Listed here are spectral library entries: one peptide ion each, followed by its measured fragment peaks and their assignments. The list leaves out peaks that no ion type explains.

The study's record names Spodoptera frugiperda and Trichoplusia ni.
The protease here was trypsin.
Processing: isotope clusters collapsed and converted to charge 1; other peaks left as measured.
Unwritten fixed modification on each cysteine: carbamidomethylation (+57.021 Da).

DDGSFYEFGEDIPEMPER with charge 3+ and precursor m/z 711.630
m/z:120.08 RelativeIntensity:29 ann:imm F;
m/z:136.08 RelativeIntensity:15 ann:imm Y;
m/z:175.12 RelativeIntensity:35 ann:y1;
m/z:187.07 RelativeIntensity:24 ann:GE internal;
m/z:199.11 RelativeIntensity:41 ann:PE-CO internal;
m/z:227.10 RelativeIntensity:88 ann:PE internal;
m/z:231.06 RelativeIntensity:28 ann:b2;
m/z:288.08 RelativeIntensity:13 ann:b3;
m/z:293.11 RelativeIntensity:25 ann:YE internal;
m/z:302.10 RelativeIntensity:40 ann:GED internal;
m/z:334.14 RelativeIntensity:12 ann:EFG internal;
m/z:357.10 RelativeIntensity:36 ann:b4-H2O;
m/z:358.14 RelativeIntensity:13 ann:PEM internal;
m/z:375.12 RelativeIntensity:18 ann:b4;
m/z:384.19 RelativeIntensity:39 ann:y3-NH3;
m/z:401.21 RelativeIntensity:79 ann:y3;
m/z:440.18 RelativeIntensity:16 ann:FYE internal;
m/z:449.17 RelativeIntensity:53 ann:FGED internal;
m/z:504.17 RelativeIntensity:27 ann:b5-H2O;
m/z:522.18 RelativeIntensity:15 ann:b5;
m/z:532.25 RelativeIntensity:195 ann:y4;
m/z:661.30 RelativeIntensity:123 ann:y5;
m/z:667.24 RelativeIntensity:14 ann:b6-H2O;
m/z:685.25 RelativeIntensity:20 ann:b6;
m/z:758.35 RelativeIntensity:1000 ann:y6;
m/z:796.27 RelativeIntensity:34 ann:b7-H2O;
m/z:814.29 RelativeIntensity:41 ann:b7;
m/z:871.43 RelativeIntensity:14 ann:y7;
m/z:986.46 RelativeIntensity:41 ann:y8;
m/z:1262.46 RelativeIntensity:13 ann:b11
Chance of being right: 99%